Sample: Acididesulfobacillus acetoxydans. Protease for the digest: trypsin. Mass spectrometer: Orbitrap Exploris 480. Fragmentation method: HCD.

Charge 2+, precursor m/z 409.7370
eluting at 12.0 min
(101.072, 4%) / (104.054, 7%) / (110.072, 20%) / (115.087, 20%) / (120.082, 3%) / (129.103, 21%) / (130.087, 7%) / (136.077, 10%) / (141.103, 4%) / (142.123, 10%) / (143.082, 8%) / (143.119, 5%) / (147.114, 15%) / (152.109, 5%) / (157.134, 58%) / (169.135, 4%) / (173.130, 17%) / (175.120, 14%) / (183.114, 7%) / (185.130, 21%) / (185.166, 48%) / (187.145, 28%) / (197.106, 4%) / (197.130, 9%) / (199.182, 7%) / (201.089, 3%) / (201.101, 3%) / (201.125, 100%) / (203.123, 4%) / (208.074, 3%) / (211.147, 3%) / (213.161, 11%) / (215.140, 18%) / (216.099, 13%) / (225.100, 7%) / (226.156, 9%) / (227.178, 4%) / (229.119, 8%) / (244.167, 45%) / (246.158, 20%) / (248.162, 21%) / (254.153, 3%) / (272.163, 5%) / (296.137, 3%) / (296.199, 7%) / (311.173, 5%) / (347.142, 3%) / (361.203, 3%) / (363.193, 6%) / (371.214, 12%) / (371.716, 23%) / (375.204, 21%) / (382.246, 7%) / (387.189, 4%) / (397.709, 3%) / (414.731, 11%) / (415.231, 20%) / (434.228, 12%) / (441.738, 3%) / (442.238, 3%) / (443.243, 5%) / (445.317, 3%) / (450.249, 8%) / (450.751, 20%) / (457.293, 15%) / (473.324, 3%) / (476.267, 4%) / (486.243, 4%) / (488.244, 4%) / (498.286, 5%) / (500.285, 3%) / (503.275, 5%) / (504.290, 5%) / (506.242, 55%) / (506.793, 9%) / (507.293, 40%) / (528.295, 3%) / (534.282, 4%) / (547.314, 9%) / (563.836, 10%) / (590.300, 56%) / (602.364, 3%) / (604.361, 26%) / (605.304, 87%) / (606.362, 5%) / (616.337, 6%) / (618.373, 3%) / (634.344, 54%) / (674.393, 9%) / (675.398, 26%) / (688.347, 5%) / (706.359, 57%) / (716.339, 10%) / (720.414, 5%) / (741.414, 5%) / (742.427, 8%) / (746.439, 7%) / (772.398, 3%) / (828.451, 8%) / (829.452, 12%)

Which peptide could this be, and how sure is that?
ALSLADTK - very high, 99%

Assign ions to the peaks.
157.13 → a2
634.34 → y6
244.17 → a3
185.13 → b2
129.10 → y1-18
248.16 → y2
147.11 → y1
434.23 → y4
547.31 → y5
130.09 → y1-17
616.34 → y6-18
363.19 → y3
272.16 → b3
254.15 → b3-18

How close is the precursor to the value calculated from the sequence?
The calculated value is m/z 409.7345, and the resulting error is +6.0 ppm.